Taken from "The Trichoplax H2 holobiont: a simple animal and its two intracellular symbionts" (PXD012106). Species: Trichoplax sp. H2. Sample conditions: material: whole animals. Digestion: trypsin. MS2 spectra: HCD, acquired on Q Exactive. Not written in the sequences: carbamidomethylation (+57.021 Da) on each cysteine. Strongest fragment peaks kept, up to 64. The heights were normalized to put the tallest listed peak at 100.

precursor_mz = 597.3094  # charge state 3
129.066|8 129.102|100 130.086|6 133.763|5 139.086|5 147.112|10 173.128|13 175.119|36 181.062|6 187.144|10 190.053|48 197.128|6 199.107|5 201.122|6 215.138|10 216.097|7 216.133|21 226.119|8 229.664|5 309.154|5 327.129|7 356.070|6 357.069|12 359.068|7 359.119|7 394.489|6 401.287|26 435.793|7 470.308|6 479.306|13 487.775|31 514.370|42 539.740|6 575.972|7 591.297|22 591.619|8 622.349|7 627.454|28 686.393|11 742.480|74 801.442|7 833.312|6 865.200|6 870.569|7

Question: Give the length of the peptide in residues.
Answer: Peptide length = 15 residues.

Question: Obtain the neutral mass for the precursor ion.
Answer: Multiplying (m/z − 1.00728) by 3 gives a neutral mass of 1788.906 Da.

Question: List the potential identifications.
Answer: [Acetyl]-M[Oxidation]DNKGNDSKDIIILR
Confidence: 99%

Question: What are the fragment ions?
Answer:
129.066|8 [none] 129.102|100 [none] 130.086|6 [none] 133.763|5 [none] 139.086|5 [none] 147.112|10 [none] 173.128|13 [none] 175.119|36 [y1] 181.062|6 [none] 187.144|10 [none] 190.053|48 [b1] 197.128|6 [none] 199.107|5 [none] 201.122|6 [none] 215.138|10 [none] 216.097|7 [none] 216.133|21 [int(SK)] 226.119|8 [none] 229.664|5 [none] 309.154|5 [none] 327.129|7 [none] 356.070|6 [none] 357.069|12 [none] 359.068|7 [none] 359.119|7 [none] 394.489|6 [none] 401.287|26 [y3] 435.793|7 [y7 2+] 470.308|6 [y8-H2O 2+] 479.306|13 [y8 2+] 487.775|31 [none] 514.370|42 [y4] 539.740|6 [none] 575.972|7 [precursor-CH4SO 3+] 591.297|22 [precursor-H2O 3+] 591.619|8 [none] 622.349|7 [y11 2+] 627.454|28 [y5] 686.393|11 [y12 2+] 742.480|74 [y6] 801.442|7 [none] 833.312|6 [b7] 865.200|6 [none] 870.569|7 [y7]

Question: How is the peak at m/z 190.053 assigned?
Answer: m/z 190.053 = b1; the first residue (M), charge 1+.

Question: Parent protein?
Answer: Skp1-related protein (TRIADDRAFT_63284, B3RW23, Trichoplax adhaerens), residues 1 to 15; the same sequence is also encoded elsewhere (other genes: 1).